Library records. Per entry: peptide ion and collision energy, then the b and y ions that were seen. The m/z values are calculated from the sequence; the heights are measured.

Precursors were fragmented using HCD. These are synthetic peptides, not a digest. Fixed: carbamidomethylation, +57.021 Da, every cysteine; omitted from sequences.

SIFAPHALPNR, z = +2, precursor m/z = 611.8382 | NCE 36
175.119;26.0 y_1
201.123;50.0 b_2
348.192;27.0 b_3
354.201;47.0 y_6^2
386.215;20.0 y_3
402.727;37.0 y_7^2
419.235;8.0 b_8^2
438.246;3.0 y_8^2
499.299;19.0 y_4
570.336;46.0 y_5
707.395;22.0 y_6
804.448;100.0 y_7
875.485;18.0 y_8
1022.553;23.0 y_9

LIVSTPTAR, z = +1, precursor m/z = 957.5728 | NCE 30
175.119;100.0 y_1
227.175;57.9 b_2
246.156;12.3 y_2
326.244;36.8 b_3
444.257;56.2 y_4
545.304;17.5 y_5
731.405;45.6 y_7

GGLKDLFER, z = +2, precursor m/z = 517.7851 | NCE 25
175.119;26.0 y_1
228.134;5.0 b_3
304.162;14.0 y_2
356.229;5.0 b_4
404.222;55.0 y_6^2
451.230;17.0 y_3
460.764;26.0 y_7^2
471.256;19.0 b_5
489.274;16.0 y_8^2
564.314;36.0 y_4
584.340;7.0 b_6
679.341;100.0 y_5
731.409;5.0 b_7
807.436;51.0 y_6
860.451;12.0 b_8
920.520;1.0 y_7

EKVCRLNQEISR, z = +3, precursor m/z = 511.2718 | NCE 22
175.119;2.0 y_1
258.145;4.0 b_2
262.151;3.0 y_2
316.672;2.0 y_5^2
357.213;8.0 b_3
373.693;1.0 y_6^2
375.235;7.0 y_3
393.718;1.0 b_6^2
450.740;3.0 b_7^2
504.278;7.0 y_4
508.286;9.0 y_8^2
514.769;3.0 b_8^2
579.290;3.0 b_9^2
588.301;44.0 y_9^2
632.336;5.0 y_5
637.835;100.0 y_10^2

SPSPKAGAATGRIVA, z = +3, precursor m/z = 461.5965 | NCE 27
185.092;60.0 b_2
189.123;5.0 y_2
272.124;10.0 b_3
284.658;1.0 b_6^2
308.692;13.0 y_6^2
344.211;5.0 y_7^2
348.687;10.0 b_8^2
369.177;1.0 b_4
384.206;11.0 b_9^2
434.730;2.0 b_10^2
458.309;2.0 y_4
507.806;18.0 y_11^2
515.330;53.0 y_5
541.291;9.0 b_12^2
556.333;75.0 y_12^2
568.309;4.0 b_6
597.833;24.0 b_13^2
599.849;100.0 y_13^2
616.378;71.0 y_6
625.330;7.0 b_7
647.367;13.0 b_14^2
648.375;15.0 y_14^2
687.415;23.0 y_7
696.367;25.0 b_8
758.452;3.0 y_8
767.405;12.0 b_9
815.473;12.0 y_9
886.510;15.0 y_10
1014.605;2.0 y_11

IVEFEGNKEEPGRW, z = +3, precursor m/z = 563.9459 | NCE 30
213.160;35.0 b_2
258.140;3.0 y_4^2
342.202;5.0 b_3
418.220;2.0 y_3
451.230;3.0 y_7^2
508.251;4.0 y_8^2
515.273;42.0 y_4
536.762;13.0 y_9^2
601.283;14.0 y_10^2
644.315;13.0 y_5
674.818;37.0 y_11^2
739.339;100.0 y_12^2
773.358;12.0 y_6
788.873;36.0 y_13^2
789.378;32.0 b_7
901.453;4.0 y_7
1015.496;2.0 y_8
1072.517;5.0 y_9
1201.560;3.0 y_10

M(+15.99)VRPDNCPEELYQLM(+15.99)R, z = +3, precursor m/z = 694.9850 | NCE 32
175.119;17.0 y_1
247.111;5.0 b_2
282.152;2.0 y_4^2
322.154;15.0 y_2
363.684;8.0 y_5^2
365.171;18.0 b_6^2
403.212;21.0 b_3
420.226;1.0 y_6^2
435.238;25.0 y_3
445.186;31.0 b_7^2
493.713;5.0 b_8^2
558.234;12.0 b_9^2
563.297;39.0 y_4
597.795;14.0 y_9^2
615.292;24.0 b_5
622.755;12.0 b_10^2
677.810;2.0 y_10^2
679.297;6.0 b_11^2
726.360;71.0 y_5
729.335;61.0 b_6
760.829;2.0 b_12^2
839.444;33.0 y_6
889.365;100.0 b_7
968.487;32.0 y_7
1097.530;12.0 y_8
1115.461;9.0 b_9
1194.582;18.0 y_9
1244.503;17.0 b_10
1357.588;4.0 b_11

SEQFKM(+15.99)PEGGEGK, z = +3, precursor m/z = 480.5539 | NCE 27
147.113;6.6 y_1
204.134;27.9 y_2
217.082;86.9 b_2
333.177;3.3 y_3
337.161;36.1 y_7^2
345.140;21.3 b_3
384.173;3.3 b_6^2
390.198;4.9 y_4
410.679;4.9 y_8^2
447.220;68.8 y_5
474.726;44.3 y_9^2
492.209;11.5 b_4
548.261;100.0 y_10^2
576.262;9.8 y_6
612.290;83.6 y_11^2
620.304;11.5 b_5
673.315;86.9 y_7
676.811;4.9 y_12^2
767.339;11.5 b_6
820.351;19.7 y_8
948.445;4.9 y_9

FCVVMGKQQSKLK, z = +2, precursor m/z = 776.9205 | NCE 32
147.113;9.0 y_1
260.197;16.0 y_2
308.106;100.0 b_2
388.292;4.0 y_3
407.175;69.0 b_3
458.782;3.0 y_8^2
475.324;9.0 y_4
506.243;19.0 b_4
524.303;8.0 y_9^2
573.837;9.0 y_10^2
603.382;8.0 y_5
623.371;19.0 y_11^2
637.284;3.0 b_5
647.326;3.0 b_11^2
703.386;20.0 y_12^2
703.868;16.0 b_12^2
731.441;14.0 y_6
859.536;7.0 y_7
916.557;49.0 y_8
950.459;4.0 b_8
1047.598;59.0 y_9
1078.517;3.0 b_9
1146.666;44.0 y_10
1165.549;4.0 b_10
1245.735;27.0 y_11
1293.644;4.0 b_11
1406.728;2.0 b_12